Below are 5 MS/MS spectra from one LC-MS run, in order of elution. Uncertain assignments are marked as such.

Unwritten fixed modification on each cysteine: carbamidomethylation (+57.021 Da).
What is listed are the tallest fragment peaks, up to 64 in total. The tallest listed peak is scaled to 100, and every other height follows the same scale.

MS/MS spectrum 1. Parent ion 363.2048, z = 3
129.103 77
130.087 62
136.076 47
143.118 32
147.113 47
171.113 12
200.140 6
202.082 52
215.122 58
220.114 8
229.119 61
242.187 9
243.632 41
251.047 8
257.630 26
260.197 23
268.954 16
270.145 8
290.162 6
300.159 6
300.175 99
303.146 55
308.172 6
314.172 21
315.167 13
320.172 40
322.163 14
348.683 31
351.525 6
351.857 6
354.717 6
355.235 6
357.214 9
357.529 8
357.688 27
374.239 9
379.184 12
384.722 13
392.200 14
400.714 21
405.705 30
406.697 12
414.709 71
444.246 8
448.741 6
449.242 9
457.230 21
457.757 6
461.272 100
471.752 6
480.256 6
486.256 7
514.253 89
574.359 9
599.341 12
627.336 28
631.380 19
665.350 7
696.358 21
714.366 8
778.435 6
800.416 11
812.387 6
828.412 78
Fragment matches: [(147.113, "y(1) +K"), (260.197, "y(2) +L"), (374.239, "y(3) +N"), (461.272, "y(4) +S"), (574.359, "y(5) +I"), (631.380, "y(6) +G"), (384.722, "y(7)^2 +H"), (320.172, "b(2) +YR"), (457.230, "b(3) +H"), (229.119, "b(3)^2"), (514.253, "b(4) +G"), (257.630, "b(4)^2"), (627.336, "b(5) +I"), (314.172, "b(5)^2"), (714.366, "b(6) +S"), (357.688, "b(6)^2"), (828.412, "b(7) +N"), (414.709, "b(7)^2"), (129.103, "y(1)-H2O"), (130.087, "y(1)-NH3"), (242.187, "y(2)-H2O"), (357.214, "y(3)-NH3"), (444.246, "y(4)-NH3"), (303.146, "b(2)-NH3"), (220.114, "b(3)-H2O^2"), (696.358, "b(6)-H2O"), (348.683, "b(6)-H2O^2"), (405.705, "b(7)-H2O^2"), (486.256, "a(4)"), (599.341, "a(5)"), (800.416, "a(7)"), (357.529, "p-NH3^3"), (143.118, "internal GI-CO"), (171.113, "internal GI"), (202.082, "internal SN"), (308.172, "internal HGI"), (315.167, "internal ISN"), (136.076, "Imm-Y")]
Potential peptides:
#1 YRHGISNLK (0.99)
PTMs: none; Calculated mass: 1086.5934 Da; Backbone bonds with an ion: 7 of 8; Precursor neutral mass: 1086.593 Da; Residues whose order the peaks leave open: Y1-R2

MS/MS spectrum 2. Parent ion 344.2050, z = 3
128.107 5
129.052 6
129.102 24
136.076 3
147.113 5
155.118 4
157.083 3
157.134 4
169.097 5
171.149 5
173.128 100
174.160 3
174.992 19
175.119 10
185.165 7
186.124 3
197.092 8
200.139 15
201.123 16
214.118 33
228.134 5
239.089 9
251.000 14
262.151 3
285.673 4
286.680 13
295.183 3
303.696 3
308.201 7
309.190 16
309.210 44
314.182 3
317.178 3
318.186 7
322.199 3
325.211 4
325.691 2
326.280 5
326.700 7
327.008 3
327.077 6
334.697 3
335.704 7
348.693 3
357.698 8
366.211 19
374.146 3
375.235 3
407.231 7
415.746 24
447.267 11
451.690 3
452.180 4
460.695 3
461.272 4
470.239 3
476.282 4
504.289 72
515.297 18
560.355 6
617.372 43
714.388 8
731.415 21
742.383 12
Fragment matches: [(175.119, "y(1) +R"), (447.267, "y(4) +SGK"), (560.355, "y(5) +L"), (617.372, "y(6) +G"), (309.190, "y(6)^2"), (186.124, "b(2) +KG"), (169.097, "b(2)-NH3")]
Potential peptides:
#1 KGVEGLSGKR (0.80)
Precursor neutral mass: 1029.593 Da

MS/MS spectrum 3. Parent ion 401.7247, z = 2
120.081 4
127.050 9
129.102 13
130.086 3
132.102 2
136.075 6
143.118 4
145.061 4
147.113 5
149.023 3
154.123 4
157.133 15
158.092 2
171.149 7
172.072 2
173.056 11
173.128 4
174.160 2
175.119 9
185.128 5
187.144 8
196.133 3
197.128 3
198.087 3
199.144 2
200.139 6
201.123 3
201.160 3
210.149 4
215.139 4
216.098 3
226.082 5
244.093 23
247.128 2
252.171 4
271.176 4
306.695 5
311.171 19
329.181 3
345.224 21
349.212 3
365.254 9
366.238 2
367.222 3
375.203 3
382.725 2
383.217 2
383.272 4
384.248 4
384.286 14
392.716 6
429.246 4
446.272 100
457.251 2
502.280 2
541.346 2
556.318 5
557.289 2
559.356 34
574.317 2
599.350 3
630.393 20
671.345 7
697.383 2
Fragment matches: -
Potential peptides: no confident match
Precursor neutral mass: 801.435 Da

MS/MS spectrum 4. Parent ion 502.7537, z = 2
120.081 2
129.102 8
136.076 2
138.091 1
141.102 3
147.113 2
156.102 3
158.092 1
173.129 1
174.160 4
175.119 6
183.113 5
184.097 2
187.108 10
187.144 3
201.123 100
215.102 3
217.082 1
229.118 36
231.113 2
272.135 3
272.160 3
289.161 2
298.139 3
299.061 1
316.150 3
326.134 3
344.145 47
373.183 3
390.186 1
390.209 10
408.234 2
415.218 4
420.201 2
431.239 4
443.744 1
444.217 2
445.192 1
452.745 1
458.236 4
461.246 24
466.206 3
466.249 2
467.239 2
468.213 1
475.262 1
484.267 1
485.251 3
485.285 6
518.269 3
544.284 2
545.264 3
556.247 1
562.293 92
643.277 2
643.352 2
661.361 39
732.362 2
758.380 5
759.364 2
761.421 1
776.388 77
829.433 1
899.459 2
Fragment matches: [(175.119, "y(1) +R"), (289.161, "y(2) +N"), (390.209, "y(3) +T"), (461.246, "y(4) +A"), (562.293, "y(5) +T"), (661.361, "y(6) +V"), (776.388, "y(7) +D"), (229.118, "b(2) +DL"), (344.145, "b(3) +D"), (158.092, "y(1)-NH3"), (272.135, "y(2)-NH3"), (373.183, "y(3)-NH3"), (444.217, "y(4)-NH3"), (544.284, "y(5)-H2O"), (545.264, "y(5)-NH3"), (643.352, "y(6)-H2O"), (758.380, "y(7)-H2O"), (759.364, "y(7)-NH3"), (326.134, "b(3)-H2O"), (201.123, "a(2)"), (316.150, "a(3)"), (187.108, "internal DV-CO"), (215.102, "internal DV"), (272.160, "internal VTA")]
Potential peptides:
#1 DLDVTATNR (0.99)
PTMs: none; Calculated mass: 1003.4934 Da; Backbone bonds with an ion: 7 of 8; Precursor neutral mass: 1003.493 Da; Residues whose order the peaks leave open: D1-L2

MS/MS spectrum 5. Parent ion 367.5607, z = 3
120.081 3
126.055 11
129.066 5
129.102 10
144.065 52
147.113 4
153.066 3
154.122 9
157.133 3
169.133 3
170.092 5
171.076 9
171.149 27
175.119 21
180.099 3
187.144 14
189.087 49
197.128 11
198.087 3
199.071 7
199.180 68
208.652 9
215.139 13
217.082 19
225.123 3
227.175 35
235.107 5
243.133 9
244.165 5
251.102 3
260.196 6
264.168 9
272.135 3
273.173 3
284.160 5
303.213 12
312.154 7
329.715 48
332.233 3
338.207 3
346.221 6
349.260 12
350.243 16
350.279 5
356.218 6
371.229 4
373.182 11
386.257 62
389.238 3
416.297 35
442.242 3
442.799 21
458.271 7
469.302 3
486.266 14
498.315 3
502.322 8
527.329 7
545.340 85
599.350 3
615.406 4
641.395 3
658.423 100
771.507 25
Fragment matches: [(175.119, "y(1) +R"), (303.213, "y(2) +K"), (416.297, "y(3) +I"), (208.652, "y(3)^2"), (545.340, "y(4) +E"), (273.173, "y(4)^2"), (227.175, "b(2) +LL"), (356.218, "b(3) +E"), (469.302, "b(4) +L"), (527.329, "y(4)-H2O"), (264.168, "y(4)-H2O^2"), (338.207, "b(3)-H2O"), (199.180, "a(2)"), (371.229, "internal EIK")]
Potential peptides:
#1 LLELSEIKR (0.99)
PTMs: none; Calculated mass: 1099.6601 Da; Backbone bonds with an ion: 7 of 8; Precursor neutral mass: 1099.660 Da; Residues whose order the peaks leave open: none

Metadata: Proteins were proteolysed with trypsin. Data acquired on Q Exactive HF.